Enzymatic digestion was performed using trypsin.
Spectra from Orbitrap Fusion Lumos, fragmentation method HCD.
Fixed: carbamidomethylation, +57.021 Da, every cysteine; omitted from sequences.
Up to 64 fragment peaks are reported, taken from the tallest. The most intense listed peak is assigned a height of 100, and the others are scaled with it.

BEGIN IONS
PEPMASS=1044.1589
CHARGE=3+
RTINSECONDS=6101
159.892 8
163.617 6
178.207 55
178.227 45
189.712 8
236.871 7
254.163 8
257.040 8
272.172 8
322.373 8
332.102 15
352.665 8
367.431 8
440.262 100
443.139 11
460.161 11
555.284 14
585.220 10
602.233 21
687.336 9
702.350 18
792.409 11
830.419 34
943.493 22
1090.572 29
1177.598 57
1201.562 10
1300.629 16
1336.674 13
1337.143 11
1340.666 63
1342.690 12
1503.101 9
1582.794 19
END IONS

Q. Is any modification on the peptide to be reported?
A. Yep: oxidation on M8 and a diglycine remnant of ubiquitin on K15.

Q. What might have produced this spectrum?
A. CGNQAAIM(+15.99)ELDDTLK(+114.04)YSFLQFDPAPR
Estimated probability: 99%

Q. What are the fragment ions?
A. 254.163 -> y(2)-H2O+ | 272.172 -> y(2)+ | 332.102 -> b(3)+ | 440.262 -> y(4)+ | 443.139 -> b(4)-NH3+ | 460.161 -> b(4)+ | 555.284 -> y(5)+ | 585.220 -> b(6)-NH3+ | 602.233 -> b(6)+ | 702.350 -> y(6)+ | 830.419 -> y(7)+ | 943.493 -> y(8)+ | 1090.572 -> y(9)+ | 1177.598 -> y(10)+ | 1300.629 -> y(21)++ | 1340.666 -> y(11)+ | 1582.794 -> y(12)+

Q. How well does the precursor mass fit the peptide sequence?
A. We calculate m/z 1044.1585, so the error is +0.4 ppm.

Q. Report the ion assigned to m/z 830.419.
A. Peak at m/z 830.419, assigned y(7)+: the last 7 residues (QFDPAPR), charge 1+.

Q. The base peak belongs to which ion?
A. You are looking at y(4)+ at m/z 440.262, which corresponds to the last 4 residues (PAPR), charge 1+.

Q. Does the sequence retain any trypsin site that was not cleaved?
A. No missed sites.